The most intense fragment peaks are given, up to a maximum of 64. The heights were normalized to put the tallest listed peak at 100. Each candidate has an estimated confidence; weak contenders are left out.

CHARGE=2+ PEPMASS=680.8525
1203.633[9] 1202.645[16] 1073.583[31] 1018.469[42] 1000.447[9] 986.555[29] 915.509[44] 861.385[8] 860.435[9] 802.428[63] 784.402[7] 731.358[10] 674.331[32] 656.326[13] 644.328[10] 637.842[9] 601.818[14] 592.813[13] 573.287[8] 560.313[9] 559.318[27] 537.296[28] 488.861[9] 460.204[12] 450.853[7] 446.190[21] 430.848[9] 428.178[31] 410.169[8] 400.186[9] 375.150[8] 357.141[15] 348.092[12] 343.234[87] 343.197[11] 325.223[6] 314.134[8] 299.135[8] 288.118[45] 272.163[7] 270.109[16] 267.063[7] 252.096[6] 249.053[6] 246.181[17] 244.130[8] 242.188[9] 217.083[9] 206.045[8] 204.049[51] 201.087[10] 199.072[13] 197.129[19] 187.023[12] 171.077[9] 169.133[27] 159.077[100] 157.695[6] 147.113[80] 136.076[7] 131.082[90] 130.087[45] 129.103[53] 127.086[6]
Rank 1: SAESALKDSQ(+0.98)PVK
Estimated confidence: 0.98
Formula: C57H97N15O23 | Calculated mass: 1359.6882 Da | Precursor mass error: +1.7 ppm | Share of listed intensity explained: 80%
Matched peaks: y1-H2O (129.103), y1-NH3 (130.087), a2 (131.082), y1 (147.113), b2 (159.077), internal PV-CO (169.133), internal PV (197.129), internal ES-H2O (199.072), internal AE (201.087), internal ES (217.083), internal LK (242.188), internal KD (244.130), y2 (246.181), b3-H2O (270.109), b3 (288.118), internal SQ(+0.98)P (314.134), y3-H2O (325.223), y3 (343.234), b4-H2O (357.141), b4 (375.150), b5-H2O (428.178), b5 (446.190), internal KDSQ(+0.98) (460.204), y10(2+) (537.296), y5 (559.318), y11-H2O(2+) (592.813), y11(2+) (601.818), y6-H2O (656.326), y6 (674.331), y7 (802.428), y8 (915.509), y9 (986.555), b10-H2O (1000.447), b10 (1018.469), y10 (1073.583), y11 (1202.645)

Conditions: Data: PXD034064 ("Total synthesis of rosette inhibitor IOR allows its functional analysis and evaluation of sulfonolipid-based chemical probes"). Proteolysis: trypsin.